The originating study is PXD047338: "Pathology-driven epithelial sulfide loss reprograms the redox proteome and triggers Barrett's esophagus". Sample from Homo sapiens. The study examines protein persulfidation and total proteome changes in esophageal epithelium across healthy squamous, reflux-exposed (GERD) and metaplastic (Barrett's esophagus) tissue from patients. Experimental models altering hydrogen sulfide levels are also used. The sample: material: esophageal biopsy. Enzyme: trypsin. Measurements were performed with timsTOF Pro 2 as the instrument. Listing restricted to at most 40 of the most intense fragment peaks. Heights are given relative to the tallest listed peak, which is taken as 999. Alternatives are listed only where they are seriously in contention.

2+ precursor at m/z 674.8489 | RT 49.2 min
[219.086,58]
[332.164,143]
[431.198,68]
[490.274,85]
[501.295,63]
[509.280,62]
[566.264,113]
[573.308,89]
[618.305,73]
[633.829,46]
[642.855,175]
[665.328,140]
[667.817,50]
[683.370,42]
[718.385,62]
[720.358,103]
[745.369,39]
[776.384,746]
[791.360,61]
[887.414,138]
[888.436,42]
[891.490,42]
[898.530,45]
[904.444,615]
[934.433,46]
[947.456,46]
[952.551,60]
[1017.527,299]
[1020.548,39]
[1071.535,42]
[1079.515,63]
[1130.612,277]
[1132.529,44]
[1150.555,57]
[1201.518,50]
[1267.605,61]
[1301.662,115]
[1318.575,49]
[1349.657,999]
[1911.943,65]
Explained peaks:
mz,ion
776.384,y7
904.444,y8 +Q
1017.527,y9 +L
1130.612,y10 +L
332.164,b3 +AM(ox)L
573.308,b5 +LQ
947.456,b9
887.414,y8-NH3
Proposed sequence: AM(ox)LLQGTESLNR, good, 90%
Elemental formula: C55H97N17O20S
Calculated monoisotopic mass: 1347.6816 Da
Intensity explained: 43%
Bond coverage: 5 of 11
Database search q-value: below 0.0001
Organism: Homo sapiens
Residues the ladder does not order: A1-M2, G6-S9, L10-R12